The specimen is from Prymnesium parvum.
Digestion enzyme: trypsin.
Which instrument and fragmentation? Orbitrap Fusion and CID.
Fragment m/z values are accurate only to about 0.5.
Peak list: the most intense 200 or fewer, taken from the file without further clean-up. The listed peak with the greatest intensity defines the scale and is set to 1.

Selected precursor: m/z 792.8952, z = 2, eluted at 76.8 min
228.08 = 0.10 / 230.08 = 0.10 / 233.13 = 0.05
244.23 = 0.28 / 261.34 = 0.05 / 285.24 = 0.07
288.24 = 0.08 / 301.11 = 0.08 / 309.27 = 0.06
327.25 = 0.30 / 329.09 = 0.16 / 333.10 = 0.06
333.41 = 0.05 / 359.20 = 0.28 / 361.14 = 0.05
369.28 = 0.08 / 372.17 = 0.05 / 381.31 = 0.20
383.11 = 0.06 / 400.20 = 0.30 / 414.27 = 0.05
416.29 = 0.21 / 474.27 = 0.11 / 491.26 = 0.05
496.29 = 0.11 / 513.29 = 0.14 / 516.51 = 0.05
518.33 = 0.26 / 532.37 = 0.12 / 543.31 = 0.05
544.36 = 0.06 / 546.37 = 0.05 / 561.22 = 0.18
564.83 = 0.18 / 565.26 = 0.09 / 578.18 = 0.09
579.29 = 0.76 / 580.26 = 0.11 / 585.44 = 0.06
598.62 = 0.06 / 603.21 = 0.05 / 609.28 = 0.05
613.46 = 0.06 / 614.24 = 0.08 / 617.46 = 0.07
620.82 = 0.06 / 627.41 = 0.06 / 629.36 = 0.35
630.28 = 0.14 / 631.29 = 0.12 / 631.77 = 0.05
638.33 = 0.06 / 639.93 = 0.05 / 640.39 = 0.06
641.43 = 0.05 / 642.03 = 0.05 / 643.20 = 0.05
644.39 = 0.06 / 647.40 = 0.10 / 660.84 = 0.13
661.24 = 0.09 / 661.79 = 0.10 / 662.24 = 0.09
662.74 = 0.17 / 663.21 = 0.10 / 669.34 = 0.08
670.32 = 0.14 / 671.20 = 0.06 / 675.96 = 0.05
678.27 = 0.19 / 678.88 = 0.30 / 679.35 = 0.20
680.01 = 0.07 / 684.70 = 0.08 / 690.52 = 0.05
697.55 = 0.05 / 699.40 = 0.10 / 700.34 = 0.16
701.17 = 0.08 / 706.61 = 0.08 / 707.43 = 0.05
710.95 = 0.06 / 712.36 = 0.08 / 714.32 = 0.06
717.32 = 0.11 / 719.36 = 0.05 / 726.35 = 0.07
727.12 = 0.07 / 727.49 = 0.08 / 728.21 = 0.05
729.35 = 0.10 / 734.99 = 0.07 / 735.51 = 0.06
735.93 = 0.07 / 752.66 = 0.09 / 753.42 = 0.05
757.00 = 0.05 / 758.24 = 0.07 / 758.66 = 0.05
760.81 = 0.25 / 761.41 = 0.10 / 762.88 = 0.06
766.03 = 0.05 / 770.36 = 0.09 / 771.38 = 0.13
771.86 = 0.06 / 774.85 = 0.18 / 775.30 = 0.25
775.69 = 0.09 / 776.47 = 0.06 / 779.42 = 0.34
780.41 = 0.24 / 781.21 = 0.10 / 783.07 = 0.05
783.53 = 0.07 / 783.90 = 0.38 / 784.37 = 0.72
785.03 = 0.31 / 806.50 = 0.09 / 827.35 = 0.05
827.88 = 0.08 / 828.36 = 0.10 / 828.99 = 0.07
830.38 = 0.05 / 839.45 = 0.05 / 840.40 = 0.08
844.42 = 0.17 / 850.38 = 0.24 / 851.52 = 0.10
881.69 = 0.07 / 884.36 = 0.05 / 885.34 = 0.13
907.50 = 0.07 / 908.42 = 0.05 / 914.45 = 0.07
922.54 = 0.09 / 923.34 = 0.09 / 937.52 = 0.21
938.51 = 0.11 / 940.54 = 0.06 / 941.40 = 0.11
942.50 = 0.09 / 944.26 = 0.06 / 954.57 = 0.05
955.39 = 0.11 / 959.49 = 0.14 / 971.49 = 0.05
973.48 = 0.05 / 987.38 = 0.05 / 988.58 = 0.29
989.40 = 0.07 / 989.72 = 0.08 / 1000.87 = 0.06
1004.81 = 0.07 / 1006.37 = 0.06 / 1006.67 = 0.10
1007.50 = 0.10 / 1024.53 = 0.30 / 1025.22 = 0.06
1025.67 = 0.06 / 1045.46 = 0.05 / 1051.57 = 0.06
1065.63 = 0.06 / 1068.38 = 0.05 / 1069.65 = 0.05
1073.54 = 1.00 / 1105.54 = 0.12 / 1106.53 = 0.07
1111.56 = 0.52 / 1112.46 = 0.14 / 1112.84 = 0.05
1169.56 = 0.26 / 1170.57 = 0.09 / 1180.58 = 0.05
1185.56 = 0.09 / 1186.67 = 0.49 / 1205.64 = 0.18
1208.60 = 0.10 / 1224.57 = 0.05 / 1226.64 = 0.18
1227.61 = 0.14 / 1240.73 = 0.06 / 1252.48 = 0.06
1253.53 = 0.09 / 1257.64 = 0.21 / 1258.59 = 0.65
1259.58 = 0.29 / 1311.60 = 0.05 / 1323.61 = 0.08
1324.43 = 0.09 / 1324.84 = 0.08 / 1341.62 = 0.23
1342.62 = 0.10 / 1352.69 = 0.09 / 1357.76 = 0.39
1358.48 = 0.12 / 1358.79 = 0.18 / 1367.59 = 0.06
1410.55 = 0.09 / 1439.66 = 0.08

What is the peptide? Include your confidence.
- NIVFSSSATVYGDPK, probability 0.99

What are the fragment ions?
579.29 is y5; 784.37 is parent-18^2; 1258.59 is y12; 1111.56 is y11; 1357.76 is y13; 779.42 is y7; 1024.53 is y10; 327.25 is b3; 1259.58 is y12 M+1; 988.58 is b10-18; 244.23 is y2; 359.20 is y3; 1169.56 is b11; 850.38 is y8; 1341.62 is b13; 937.52 is y9; 416.29 is y4; 679.35 is y13^2; 678.27 is y6; 1226.64 is b12; 561.22 is b5; 1112.46 is y11 M+1; 1227.61 is b12 M+1; 580.26 is y5 M+1; 938.51 is y9 M+1; 474.27 is b4; 1007.50 is y10-17; 851.52 is y8 M+1; 228.08 is b2; 1342.62 is b13 M+1; 1208.60 is b12-18; 761.41 is y7-18; 1170.57 is b11 M+1; 806.50 is b8; 1323.61 is b13-18; 989.40 is b10-18 M+1; 907.50 is b9; 544.36 is b5-17; 735.51 is b7; 309.27 is b3-18; 543.31 is b5-18; 908.42 is b9 M+1

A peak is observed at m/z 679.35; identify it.
The identity of the m/z 679.35 peak is y13^2: the last 13 residues (VFSSSATVYGDPK), charge 2+.